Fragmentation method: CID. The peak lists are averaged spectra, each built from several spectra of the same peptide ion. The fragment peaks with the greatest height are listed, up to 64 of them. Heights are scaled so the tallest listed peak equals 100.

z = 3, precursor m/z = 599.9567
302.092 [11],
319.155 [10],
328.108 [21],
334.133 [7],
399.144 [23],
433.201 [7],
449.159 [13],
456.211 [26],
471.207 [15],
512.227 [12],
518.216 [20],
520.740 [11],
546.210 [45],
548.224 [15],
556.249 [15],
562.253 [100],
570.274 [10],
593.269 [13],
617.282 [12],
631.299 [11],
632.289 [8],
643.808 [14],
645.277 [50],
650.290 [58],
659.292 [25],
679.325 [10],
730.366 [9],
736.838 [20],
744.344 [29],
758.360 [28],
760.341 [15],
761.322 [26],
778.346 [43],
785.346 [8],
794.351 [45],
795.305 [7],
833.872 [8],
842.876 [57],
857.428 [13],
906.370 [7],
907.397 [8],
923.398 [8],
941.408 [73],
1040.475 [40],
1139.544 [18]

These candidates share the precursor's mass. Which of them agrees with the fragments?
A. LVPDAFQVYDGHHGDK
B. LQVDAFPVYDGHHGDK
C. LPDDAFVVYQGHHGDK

C, i.e. LPDDAFVVYQGHHGDK. Number of matched b and y ions: 5 for A, 5 for B and 20 for C.

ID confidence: 99%
Explained peaks: 319.155 = y3+, 456.211 = y4+, 593.269 = y5+, 650.290 = y6+, 778.346 = y7+, 941.408 = y8+, 471.207 = y8++, 1040.475 = y9+, 520.740 = y9++, 1139.544 = y10+, 570.274 = y10++, 643.808 = y11++, 679.325 = y12++, 736.838 = y13++, 794.351 = y14++, 842.876 = y15++, 562.253 = y15+++, 512.227 = b5+, 659.292 = b6+, 758.360 = b7+, 857.428 = b8+, 760.341 = y7-H2O+, 761.322 = y7-NH3+, 923.398 = y8-H2O+, 785.346 = y14-H2O++, 833.872 = y15-H2O++, 631.299 = a6+, 730.366 = a7+, 302.092 = int DDA, 328.108 = int PDD, 334.133 = int DAF, 399.144 = int PDDA, 433.201 = int DAFV, 449.159 = int DDAF, 546.210 = int PDDAF, 645.277 = int PDDAFV